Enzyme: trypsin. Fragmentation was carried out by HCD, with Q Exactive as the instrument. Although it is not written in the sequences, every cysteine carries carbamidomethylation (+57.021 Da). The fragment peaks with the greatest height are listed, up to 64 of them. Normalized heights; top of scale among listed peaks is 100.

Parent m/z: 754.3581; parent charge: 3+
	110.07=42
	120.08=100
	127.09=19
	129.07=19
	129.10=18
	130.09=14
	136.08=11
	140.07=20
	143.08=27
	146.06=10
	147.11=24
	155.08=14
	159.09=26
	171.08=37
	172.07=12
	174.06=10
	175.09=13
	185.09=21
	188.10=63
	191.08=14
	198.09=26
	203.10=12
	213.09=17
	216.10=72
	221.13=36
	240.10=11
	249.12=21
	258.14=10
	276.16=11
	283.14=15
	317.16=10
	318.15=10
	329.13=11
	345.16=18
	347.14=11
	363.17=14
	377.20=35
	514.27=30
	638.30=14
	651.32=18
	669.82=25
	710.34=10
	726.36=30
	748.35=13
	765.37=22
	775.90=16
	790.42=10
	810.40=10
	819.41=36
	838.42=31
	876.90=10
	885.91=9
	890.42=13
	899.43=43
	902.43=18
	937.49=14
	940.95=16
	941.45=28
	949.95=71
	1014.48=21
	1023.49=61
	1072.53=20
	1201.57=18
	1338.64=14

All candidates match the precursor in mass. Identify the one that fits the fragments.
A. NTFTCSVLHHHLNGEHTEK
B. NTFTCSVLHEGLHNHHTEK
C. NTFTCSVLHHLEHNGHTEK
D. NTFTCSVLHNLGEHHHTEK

NTFTCSVLHEGLHNHHTEK, choice B. Matched b and y ions stand at 15 for A, 19 for B, 15 for C and 16 for D.

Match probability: 0.99
Annotated peaks: 110.07: immonium H, 120.08: immonium F, 129.10: y1-H2O, 130.09: y1-NH3, 147.11: y1, 188.10: a2, 198.09: b2-H2O, 216.10: b2, 249.12: y4-NH3^2, 258.14: y2-H2O, 276.16: y2, 317.16: y5-H2O^2, 329.13: internal-CSV-H2O, 345.16: b3-H2O, 347.14: internal-CSV, 363.17: b3, 377.20: y3, 514.27: y4, 651.32: y5, 669.82: y11^2, 726.36: y12^2, 748.35: prec-H2O^3, 765.37: y6, 775.90: y13^2, 810.40: y14-H2O^2, 819.41: y14^2, 890.42: y15-H2O^2, 899.43: y15^2, 902.43: y7, 940.95: y16-H2O^2, 941.45: y16-NH3^2, 949.95: y16^2, 1014.48: y17-H2O^2, 1023.49: y17^2, 1072.53: y9, 1201.57: y10, 1338.64: y11